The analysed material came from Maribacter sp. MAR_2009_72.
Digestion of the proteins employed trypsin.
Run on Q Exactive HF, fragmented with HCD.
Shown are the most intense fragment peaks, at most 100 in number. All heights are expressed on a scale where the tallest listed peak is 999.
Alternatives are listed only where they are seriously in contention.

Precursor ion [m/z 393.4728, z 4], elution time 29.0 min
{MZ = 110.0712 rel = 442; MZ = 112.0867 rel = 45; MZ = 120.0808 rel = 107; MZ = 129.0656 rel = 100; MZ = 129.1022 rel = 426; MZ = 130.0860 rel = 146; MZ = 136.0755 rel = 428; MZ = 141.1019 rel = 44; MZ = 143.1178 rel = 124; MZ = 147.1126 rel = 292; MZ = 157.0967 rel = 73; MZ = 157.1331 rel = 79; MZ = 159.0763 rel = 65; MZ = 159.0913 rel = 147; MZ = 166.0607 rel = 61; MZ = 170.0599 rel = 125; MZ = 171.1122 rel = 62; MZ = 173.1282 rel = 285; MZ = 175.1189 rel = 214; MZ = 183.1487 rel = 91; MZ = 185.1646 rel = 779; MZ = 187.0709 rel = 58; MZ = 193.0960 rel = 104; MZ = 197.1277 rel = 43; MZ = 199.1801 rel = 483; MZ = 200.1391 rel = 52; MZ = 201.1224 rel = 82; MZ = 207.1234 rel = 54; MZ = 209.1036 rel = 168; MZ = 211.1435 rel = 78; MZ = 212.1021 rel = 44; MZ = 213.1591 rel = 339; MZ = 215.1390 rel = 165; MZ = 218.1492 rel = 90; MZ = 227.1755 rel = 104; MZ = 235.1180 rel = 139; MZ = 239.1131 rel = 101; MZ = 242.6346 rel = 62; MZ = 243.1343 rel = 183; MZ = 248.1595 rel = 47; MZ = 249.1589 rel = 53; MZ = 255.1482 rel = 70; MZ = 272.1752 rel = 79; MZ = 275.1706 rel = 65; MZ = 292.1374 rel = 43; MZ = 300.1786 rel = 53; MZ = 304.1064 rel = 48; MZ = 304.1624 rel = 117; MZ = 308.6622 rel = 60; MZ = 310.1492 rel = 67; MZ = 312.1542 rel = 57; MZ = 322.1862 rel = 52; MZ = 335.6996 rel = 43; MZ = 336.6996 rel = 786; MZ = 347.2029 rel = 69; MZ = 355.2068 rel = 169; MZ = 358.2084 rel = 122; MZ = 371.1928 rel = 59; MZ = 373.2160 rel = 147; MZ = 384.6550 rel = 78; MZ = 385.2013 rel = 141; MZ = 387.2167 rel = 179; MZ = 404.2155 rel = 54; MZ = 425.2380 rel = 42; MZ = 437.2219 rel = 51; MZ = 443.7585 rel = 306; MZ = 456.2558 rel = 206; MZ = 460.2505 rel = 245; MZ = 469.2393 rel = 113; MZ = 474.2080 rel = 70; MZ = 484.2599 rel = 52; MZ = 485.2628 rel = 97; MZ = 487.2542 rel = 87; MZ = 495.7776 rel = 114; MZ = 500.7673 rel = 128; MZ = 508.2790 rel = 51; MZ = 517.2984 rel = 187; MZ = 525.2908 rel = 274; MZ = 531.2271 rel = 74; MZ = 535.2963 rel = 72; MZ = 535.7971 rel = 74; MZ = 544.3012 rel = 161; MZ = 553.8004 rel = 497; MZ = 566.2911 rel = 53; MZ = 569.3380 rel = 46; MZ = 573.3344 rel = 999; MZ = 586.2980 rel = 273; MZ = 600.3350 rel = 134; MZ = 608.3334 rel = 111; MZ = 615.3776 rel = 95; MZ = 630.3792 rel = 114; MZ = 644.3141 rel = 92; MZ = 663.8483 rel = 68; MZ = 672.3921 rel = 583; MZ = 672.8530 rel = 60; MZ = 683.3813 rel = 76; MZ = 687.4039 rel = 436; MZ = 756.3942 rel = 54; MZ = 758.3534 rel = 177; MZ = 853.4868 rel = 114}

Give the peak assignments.
147.11 y1 | 218.15 y2 | 355.21 y3 | 456.26 y4 | 569.34 y5 | 683.38 y6 | 853.49 y8 | 495.78 y9²⁺ | 544.30 y10²⁺ | 608.33 y12²⁺ | 672.85 y13²⁺ | 227.18 b2 | 129.10 y1-H2O | 130.09 y1-NH3 | 200.14 y2-H2O | 201.12 y2-NH3 | 535.30 y10-H2O²⁺ | 663.85 y13-H2O²⁺ | 199.18 a2 | 110.07 imm(H) | 535.80 y10-H2O²⁺ 13C

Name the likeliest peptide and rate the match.
IIEGAPHGLNITHAK
Reliability: 0.99